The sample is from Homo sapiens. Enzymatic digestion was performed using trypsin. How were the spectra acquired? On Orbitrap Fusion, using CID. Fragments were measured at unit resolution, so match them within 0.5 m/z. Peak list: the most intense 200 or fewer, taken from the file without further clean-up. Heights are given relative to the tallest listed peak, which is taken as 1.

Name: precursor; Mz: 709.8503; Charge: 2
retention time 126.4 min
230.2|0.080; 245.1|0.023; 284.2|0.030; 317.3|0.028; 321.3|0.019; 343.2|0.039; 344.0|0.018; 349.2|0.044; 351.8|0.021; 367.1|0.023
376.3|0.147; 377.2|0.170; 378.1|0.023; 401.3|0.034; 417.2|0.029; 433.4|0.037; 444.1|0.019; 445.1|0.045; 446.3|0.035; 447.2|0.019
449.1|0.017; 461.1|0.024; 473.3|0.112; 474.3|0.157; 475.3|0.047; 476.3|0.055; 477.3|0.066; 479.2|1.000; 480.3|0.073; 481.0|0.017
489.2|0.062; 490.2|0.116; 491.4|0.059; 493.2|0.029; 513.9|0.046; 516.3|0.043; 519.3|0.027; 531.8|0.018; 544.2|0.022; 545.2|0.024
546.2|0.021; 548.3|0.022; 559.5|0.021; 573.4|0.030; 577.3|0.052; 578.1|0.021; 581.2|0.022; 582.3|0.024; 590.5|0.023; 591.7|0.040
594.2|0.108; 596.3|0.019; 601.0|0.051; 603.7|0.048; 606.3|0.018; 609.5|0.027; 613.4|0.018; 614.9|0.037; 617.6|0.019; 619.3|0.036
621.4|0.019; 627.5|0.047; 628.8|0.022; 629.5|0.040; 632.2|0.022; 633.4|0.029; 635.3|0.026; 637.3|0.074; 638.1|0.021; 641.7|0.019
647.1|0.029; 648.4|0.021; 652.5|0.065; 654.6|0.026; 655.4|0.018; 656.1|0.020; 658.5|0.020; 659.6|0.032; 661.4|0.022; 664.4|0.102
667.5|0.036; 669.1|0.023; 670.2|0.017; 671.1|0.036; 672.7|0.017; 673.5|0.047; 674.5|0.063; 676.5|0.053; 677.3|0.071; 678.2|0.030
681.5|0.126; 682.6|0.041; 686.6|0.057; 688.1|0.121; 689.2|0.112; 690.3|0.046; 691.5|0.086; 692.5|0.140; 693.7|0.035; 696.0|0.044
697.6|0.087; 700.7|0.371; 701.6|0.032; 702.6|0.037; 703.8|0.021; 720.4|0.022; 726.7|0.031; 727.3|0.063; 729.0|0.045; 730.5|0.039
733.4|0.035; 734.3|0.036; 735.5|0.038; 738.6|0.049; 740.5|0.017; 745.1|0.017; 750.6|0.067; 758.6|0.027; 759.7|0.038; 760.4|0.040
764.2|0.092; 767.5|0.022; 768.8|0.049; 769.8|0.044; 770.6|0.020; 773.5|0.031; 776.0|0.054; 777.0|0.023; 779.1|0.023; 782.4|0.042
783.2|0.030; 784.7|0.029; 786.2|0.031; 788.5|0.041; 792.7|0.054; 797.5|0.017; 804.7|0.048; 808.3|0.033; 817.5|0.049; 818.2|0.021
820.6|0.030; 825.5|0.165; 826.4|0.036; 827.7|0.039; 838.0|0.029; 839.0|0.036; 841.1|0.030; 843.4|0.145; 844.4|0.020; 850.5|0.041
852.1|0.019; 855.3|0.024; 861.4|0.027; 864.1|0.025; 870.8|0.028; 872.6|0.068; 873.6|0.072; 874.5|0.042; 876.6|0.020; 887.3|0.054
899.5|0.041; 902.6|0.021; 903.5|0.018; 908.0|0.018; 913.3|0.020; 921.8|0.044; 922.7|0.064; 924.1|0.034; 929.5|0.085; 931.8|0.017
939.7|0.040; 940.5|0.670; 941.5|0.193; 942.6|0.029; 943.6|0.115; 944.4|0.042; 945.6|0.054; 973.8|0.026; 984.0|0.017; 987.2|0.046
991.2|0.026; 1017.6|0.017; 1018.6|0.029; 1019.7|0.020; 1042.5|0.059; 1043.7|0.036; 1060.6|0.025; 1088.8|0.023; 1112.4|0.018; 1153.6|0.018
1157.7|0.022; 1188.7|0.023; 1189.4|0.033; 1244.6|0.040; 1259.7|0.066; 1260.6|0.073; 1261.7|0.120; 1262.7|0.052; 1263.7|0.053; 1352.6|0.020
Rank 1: (tmt)-FLFTSN(deam)GC(cam)SR (confidence 99%)
PTMs: a TMT 6/10/11-plex tag on the N-terminus, deamidation on N6 and carbamidomethylation on C8
Formula: C59[13C]4H96N15[15N]O19S
Theoretical neutral mass: 1417.6863 Da
Backbone bonds with an ion: 7 of 9
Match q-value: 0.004
Source protein: Discoidin, CUB and LCCL domain-containing protein 1 (DCBLD1, Q8N8Z6)
Species: Homo sapiens
Neutral mass: 1417.686 Da
Peak annotations: 377.2 (b1), 378.1 (b1 M+1), 473.3 (b2-17), 479.2 (y4), 480.3 (y4 M+1), 490.2 (b2), 594.2 (y5), 609.5 (a3), 637.3 (b3), 638.1 (b3 M+1), 664.4 (y6-17), 681.5 (y6), 682.6 (y6 M+1), 700.7 (prec-18(2+)), 720.4 (b4-18), 764.2 (y7-18), 782.4 (y7), 825.5 (b5), 826.4 (b5 M+1), 929.5 (y8), 940.5 (b6), 941.5 (b6 M+1), 1042.5 (y9), 1043.7 (y9 M+1), 1244.6 (b9)